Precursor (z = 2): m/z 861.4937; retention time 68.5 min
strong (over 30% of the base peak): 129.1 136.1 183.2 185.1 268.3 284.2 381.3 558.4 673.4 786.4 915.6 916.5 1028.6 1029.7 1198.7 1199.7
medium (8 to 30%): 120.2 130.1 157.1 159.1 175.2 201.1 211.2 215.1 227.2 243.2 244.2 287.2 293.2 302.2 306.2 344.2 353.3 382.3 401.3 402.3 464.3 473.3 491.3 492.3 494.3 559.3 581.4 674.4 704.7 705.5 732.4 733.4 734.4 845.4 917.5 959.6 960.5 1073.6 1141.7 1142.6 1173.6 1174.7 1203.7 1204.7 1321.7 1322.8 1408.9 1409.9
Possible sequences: {"LAEPLGLIEIDGVNIR": 0.99}
Modifications: none
Monoisotopic mass: 1720.9723 Da
Share of listed intensity explained: 45%
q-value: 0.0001
Protein: Uncharacterized protein (A0A913X0Z1)
Species: Exaiptasia diaphana
Observed mass: 1720.973 Da
Order taken from the database: L1-A2, P4-L5, G12-V13, N14-I15
Fragment assignments:
157.1	y1-H2O or a2
175.2	y1
185.1	b2
402.3	y3
558.4	y5
559.3	y5 iso1
581.4	b6
673.4	y6
674.4	y6 iso1
786.4	y7
915.6	y8
916.5	y8 iso1
1028.6	y9
1029.7	y9 iso1
1141.7	y10
1142.6	y10 iso1
1198.7	y11
1199.7	y11 iso1
1203.7	b12-H2O
1408.9	y13
1409.9	y13 iso1

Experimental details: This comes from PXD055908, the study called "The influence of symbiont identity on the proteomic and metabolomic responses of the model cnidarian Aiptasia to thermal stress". Species of origin: Exaiptasia diaphana. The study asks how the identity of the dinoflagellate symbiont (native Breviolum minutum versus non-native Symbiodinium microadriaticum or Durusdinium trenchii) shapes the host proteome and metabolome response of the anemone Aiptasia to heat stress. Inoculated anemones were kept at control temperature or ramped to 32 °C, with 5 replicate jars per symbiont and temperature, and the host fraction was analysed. Sample details: material: host tissue fraction (symbionts removed). Digested with trypsin. Instrument = Orbitrap Fusion Lumos; fragmentation = HCD. The fragment scans are low resolution (about ±0.5 m/z).